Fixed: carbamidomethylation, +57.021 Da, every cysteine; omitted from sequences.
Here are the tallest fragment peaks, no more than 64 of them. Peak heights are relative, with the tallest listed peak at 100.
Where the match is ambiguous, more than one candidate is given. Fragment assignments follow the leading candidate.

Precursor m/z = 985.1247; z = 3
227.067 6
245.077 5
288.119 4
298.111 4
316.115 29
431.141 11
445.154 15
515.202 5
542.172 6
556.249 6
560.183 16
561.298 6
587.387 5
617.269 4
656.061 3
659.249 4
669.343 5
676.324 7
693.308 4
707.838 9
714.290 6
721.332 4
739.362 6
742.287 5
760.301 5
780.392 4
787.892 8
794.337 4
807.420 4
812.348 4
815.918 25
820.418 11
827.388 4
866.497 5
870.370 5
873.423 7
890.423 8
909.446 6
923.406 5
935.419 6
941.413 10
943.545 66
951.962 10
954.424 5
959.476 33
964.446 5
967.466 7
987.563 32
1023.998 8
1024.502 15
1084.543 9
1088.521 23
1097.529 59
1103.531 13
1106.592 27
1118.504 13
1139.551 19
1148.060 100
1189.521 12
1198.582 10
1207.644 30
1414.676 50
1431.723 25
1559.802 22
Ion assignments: 587.387 (y6) | 943.545 (y9 +PMQ) | 1106.592 (y10 +Y) | 1207.644 (y11 +T) | 1431.723 (y13 +SH) | 1559.802 (y15 +GA) | 780.392 (y15^2+) | 815.918 (y16^2+ +A) | 873.423 (y17^2+ +D) | 959.476 (y19^2+ +TA) | 1023.998 (y20^2+ +E) | 1097.529 (y21^2+ +F) | 1148.060 (y22^2+ +T) | 245.077 (b2 +(ac)-SD) | 316.115 (b3 +A) | 445.154 (b4 +E) | 560.183 (b5 +D) | 659.249 (b6 +V) | 760.301 (b7 +T) | 807.420 (y16-17^2+) | 1088.521 (y21-18^2+) | 1139.551 (y22-17^2+) | 227.067 (b2-18) | 542.172 (b5-18) | 742.287 (b7-18) | 288.119 (a3) | 431.141 (int DAED) | 1024.502 (y20^2+ iso1)
Likeliest peptide: (ac)-SDAEDVTFETADAGASHTYPMQAGAIKK, 99%
Formula: C126H193N33O47S
Precursor mass error: +2.6 ppm
Share of listed intensity explained: 65%
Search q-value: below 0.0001
From protein: Eukaryotic translation initiation factor 5A (BN1205_000540, A0A0F7V824)
Location: 2-29
Order taken from the database: S1-D2, T10-A11, G14-A15, S16-H17, P20-Q22, A23-K28

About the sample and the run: The study covers Homo sapiens and Toxoplasma gondii RH. The sample: strain: RH AP2XII-1 mAID / AP2XI-2 mAID; material: infected human foreskin fibroblast cells; genotype: AP2XII-1 and AP2XI-2 conditional double knockdown (auxin-inducible degron); treatment: indole-3-acetic acid (AP2 depletion); time: 48 h; medium: DMEM with 10% fetal bovine serum. Cleaved with trypsin. Mass spectrometer used: Q Exactive HF.